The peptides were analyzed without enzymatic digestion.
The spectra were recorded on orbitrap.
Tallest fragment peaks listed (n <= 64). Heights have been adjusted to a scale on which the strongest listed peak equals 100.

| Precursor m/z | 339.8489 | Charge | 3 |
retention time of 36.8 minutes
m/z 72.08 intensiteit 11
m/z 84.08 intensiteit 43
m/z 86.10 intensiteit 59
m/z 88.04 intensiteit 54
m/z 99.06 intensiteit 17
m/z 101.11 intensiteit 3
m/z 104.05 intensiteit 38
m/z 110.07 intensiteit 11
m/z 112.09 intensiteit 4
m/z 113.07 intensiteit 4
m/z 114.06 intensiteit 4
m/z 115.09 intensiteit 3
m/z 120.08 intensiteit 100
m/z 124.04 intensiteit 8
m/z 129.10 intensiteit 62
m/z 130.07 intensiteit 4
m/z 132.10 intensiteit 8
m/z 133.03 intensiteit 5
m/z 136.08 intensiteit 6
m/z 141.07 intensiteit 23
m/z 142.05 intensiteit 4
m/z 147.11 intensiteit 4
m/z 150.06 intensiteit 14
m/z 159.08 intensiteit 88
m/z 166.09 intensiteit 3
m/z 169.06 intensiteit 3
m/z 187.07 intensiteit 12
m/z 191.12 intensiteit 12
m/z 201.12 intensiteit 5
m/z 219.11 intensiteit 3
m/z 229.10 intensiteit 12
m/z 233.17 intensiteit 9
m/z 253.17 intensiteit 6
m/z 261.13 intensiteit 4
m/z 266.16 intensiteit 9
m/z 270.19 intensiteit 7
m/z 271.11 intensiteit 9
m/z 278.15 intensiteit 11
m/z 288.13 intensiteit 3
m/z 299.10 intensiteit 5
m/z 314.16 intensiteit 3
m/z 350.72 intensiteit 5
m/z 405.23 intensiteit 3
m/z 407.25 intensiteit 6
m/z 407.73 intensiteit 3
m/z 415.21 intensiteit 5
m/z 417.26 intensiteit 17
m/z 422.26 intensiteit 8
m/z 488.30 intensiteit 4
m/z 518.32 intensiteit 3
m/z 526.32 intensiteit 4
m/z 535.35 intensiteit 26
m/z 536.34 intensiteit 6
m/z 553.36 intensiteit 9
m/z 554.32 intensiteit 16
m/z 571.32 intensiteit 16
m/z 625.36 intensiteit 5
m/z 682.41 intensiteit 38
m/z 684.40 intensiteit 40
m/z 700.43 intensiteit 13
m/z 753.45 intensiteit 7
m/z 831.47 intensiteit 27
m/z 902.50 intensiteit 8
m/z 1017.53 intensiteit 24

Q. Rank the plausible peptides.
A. DAFLRHKM
Certainty: firm

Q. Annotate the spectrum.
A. {"150.06": "y1", "278.15": "y2", "415.21": "y3", "571.32": "y4", "684.40": "y5", "831.47": "y6", "902.50": "y7", "187.07": "b2", "261.13": "y2-NH3", "407.73": "y6-NH3++", "169.06": "b2-H2O", "88.04": "a1", "159.08": "a2", "1017.53": "parent", "191.12": "int. AF-CO", "219.11": "int. AF", "266.16": "int. HK", "270.19": "int. LR", "407.25": "int. LRH", "417.26": "int. FLR", "422.26": "int. RHK", "488.30": "int. AFLR", "535.35": "int. LRHK", "554.32": "int. FLRH", "84.08": "Imm-K-NH3", "86.10": "Imm-L/I", "101.11": "Imm-K", "104.05": "Imm-M", "110.07": "Imm-H", "112.09": "Imm-R-NH3", "120.08": "Imm-F"}

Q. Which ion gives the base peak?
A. m/z 120.08 = Imm-F; the immonium ion of phenylalanine.